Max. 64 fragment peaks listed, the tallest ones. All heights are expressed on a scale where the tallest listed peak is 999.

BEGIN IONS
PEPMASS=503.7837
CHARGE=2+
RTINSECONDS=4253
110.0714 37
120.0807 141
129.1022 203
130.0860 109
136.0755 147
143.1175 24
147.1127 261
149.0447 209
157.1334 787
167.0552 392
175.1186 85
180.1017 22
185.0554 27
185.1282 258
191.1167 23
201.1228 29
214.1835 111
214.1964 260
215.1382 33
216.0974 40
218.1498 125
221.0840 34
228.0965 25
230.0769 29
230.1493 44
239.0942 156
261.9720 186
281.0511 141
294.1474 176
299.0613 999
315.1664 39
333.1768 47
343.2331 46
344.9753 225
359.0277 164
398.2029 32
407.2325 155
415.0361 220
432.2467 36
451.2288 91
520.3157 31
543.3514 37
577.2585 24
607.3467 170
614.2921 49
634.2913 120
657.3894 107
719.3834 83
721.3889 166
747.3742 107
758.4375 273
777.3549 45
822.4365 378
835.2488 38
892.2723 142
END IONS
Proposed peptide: ALTNSLLM[Oxidation]K
Confidence: confident
Mods: oxidation on M8; Molecular formula: C43H79N11O14S; Precursor mass error: -0.0 ppm; Intensity explained: 41%; Cleavages seen: 7 of 8; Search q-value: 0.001; Measured neutral mass: 1005.553 Da
Fragment ions:
mz,ion
129.1022,y1-18
130.0860,y1-17
147.1127,y1
157.1334,a2
185.1282,b2
230.1493,y2-64
294.1474,y2
315.1664,internal NSL
343.2331,y3-64
407.2325,y3
520.3157,y4
543.3514,y5-64
607.3467,y5
657.3894,y6-64
721.3889,y6
758.4375,y7-64
822.4365,y7

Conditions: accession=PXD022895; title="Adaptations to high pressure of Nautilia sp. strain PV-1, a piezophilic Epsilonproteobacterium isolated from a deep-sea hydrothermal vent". Source species: Nautilia sp. PV-1. Experimental condition: strain: PV-1; material: cells; genome: NZ_CP026530. Digestion: trypsin. The measurements were made on Q Exactive HF.